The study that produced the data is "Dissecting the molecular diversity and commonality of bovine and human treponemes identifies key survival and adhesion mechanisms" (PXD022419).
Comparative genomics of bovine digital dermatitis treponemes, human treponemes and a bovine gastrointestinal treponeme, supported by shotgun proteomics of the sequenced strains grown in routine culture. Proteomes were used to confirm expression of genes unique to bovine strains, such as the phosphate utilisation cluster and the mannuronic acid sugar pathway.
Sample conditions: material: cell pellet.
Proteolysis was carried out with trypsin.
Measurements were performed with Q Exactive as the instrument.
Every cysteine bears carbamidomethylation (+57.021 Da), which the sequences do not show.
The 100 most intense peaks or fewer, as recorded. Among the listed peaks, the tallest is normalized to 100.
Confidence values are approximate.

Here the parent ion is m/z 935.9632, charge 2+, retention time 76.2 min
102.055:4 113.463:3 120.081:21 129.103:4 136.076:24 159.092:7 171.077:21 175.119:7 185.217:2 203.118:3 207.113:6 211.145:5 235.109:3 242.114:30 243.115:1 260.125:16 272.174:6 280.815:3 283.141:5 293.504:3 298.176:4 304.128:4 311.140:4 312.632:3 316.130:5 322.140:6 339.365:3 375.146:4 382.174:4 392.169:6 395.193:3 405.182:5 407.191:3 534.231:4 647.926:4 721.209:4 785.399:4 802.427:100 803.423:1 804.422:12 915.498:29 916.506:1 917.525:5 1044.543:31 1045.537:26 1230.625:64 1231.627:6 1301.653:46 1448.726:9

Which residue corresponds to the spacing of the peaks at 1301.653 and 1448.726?
The gap amounts to 147.073; the matching residue is phenylalanine (F) at residue mass 147.068.

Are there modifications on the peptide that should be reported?
Modifications to report: none.

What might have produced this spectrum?
TSAYFAWEIPLSIGCR - 0.99

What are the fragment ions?
y7	802.43
y10	1230.63
y11	1301.65
y9	1044.54
b3-18	242.11
y8	915.50
Imm-Y	136.08
b2-18	171.08
Imm-F	120.08
b3	260.13
y12	1448.73
Imm-W	159.09
y1	175.12
y10+i	1231.63
y3	392.17
internal-AY-28	207.11
internal-SAY	322.14
internal-WE	316.13
b4-18	405.18
internal-IP	211.15
y7-17	785.40
internal-PLS	298.18
Imm-E	102.06
internal-SAY-18	304.13
internal-FAWE	534.23
y3-17	375.15
internal-AYF	382.17
internal-AY	235.11
y7+i	803.42
b3-18+i	243.12
y8+i	916.51

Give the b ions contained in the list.
b3.